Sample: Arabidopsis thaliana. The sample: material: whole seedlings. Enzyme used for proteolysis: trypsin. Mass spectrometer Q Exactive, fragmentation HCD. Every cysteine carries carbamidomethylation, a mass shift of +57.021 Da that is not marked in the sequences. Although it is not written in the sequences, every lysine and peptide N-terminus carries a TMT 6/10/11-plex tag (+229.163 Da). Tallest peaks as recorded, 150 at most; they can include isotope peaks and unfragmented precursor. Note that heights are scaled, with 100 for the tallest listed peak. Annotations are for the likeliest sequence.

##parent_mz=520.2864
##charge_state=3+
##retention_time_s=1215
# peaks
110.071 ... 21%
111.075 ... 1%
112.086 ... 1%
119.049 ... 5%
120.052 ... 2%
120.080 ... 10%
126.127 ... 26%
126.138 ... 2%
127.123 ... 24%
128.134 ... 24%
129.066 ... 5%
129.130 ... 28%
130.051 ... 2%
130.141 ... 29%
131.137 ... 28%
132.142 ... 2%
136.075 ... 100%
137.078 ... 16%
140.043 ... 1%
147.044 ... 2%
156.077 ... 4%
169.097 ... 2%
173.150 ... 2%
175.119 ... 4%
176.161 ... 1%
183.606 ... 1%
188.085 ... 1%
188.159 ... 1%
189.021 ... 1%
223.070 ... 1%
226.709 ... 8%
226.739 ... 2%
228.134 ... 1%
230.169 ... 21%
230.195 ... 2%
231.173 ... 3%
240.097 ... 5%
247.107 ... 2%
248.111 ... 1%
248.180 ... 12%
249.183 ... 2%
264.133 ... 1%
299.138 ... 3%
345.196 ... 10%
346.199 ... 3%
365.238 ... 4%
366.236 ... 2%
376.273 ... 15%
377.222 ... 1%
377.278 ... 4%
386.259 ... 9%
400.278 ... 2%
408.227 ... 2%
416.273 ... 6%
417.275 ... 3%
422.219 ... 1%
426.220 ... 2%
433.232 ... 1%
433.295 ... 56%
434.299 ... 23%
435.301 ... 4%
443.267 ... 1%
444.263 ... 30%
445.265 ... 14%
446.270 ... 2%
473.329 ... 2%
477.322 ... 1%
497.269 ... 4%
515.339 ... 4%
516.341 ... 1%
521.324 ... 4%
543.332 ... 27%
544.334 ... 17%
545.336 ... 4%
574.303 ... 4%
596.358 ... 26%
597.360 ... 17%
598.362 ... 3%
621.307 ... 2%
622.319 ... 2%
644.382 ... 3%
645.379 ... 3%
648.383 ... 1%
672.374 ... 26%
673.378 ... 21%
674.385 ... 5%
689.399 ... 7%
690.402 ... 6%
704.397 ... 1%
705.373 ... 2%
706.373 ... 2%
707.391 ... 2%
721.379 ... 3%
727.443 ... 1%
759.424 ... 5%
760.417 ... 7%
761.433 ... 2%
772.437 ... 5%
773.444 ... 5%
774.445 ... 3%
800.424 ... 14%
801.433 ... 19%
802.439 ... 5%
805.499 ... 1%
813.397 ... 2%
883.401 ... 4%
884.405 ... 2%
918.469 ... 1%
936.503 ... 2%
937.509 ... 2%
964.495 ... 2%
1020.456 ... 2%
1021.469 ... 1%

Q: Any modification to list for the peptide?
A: None to report.

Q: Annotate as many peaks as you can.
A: 126.127 tag reporter, 127.123 tag reporter, 128.134 tag reporter, 129.130 tag reporter, 130.141 tag reporter, 131.137 tag reporter, 132.142 tag reporter iso1, 136.075 imm Y, 137.078 imm Y iso1, 230.169 tag ion, 231.173 tag ion iso1, 345.196 b1, 346.199 b1 iso1, 376.273 y1, 377.278 y1 iso1, 416.273 a2, 417.275 a2 iso1, 433.295 y2, 434.299 y2 iso1, 435.301 y2 iso2, 444.263 b2, 445.265 b2 iso1, 446.270 b2 iso2, 515.339 a3, 516.341 a3 iso1, 543.332 b3, 544.334 b3 iso1, 545.336 b3 iso2, 596.358 y3, 597.360 y3 iso1, 598.362 y3 iso2, 644.382 a4, 672.374 b4, 673.378 b4 iso1, 674.385 b4 iso2, 759.424 y4, 772.437 a5, 773.444 a5 iso1, 774.445 a5 iso2, 800.424 b5

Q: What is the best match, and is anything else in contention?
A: {"DVVEQYYGK": 0.99}

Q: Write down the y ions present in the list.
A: y1, y2, y3 and y4.

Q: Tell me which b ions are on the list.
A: b1, b2, b3, b4 and b5.